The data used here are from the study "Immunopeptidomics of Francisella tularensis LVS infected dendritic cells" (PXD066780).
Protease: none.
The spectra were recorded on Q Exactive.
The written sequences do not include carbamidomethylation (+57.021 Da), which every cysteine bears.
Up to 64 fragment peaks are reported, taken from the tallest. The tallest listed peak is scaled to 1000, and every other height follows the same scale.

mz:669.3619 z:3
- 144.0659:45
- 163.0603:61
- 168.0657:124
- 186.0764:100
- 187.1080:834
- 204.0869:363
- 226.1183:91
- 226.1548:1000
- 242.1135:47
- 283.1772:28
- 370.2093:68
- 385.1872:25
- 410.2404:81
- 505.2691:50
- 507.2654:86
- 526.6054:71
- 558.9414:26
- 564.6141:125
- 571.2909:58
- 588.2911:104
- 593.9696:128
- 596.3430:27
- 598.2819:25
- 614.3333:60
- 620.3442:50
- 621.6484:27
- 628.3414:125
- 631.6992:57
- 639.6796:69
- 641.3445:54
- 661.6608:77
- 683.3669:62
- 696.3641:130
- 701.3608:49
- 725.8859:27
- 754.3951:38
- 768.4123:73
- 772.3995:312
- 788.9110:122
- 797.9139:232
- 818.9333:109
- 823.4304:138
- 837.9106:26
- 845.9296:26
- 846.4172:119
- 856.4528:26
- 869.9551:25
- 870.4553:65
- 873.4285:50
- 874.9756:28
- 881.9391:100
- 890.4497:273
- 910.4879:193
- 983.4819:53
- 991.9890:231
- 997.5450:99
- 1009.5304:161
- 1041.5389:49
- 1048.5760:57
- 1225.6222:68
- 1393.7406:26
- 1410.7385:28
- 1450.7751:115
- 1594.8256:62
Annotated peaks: y(2) 187.1080 | b(3) 242.1135 | int GPK 283.1772 | b(4) 370.2093 | int PSPK 410.2404 | y(10)^2 505.2691 | y(6) 596.3430 | int PQTSPS 598.2819 | b(6) 614.3333 | int PKPFSA 628.3414 | y(7) 683.3669 | b(7) 701.3608 | b(15)^2 754.3951 | b(8) 772.3995 | b(16)-H2O^2 788.9110 | b(16)^2 797.9139 | y(16)^2 818.9333 | b(18)^2 910.4879 | b(10) 997.5450 | y(10) 1009.5304 | b(14) 1410.7385 | b(16) 1594.8256
Sequences that fit:
1. SGPKPFSAPKPQTSPSPKPA, confident
PTMs: none | Molecular formula: C91H144N24O27 | Calculated monoisotopic mass: 2005.0633 Da | Bond coverage: 11 of 19 | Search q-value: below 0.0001 | Source protein: Adenylyl cyclase-associated protein 1 (Cap1, P40124) | Protein's organism: Mus musculus | Measured neutral mass: 2005.064 Da | Order not shown by the fragments: S1-P3, P5-F6, P9-K10, P11-T13, P17-K18, P19-A20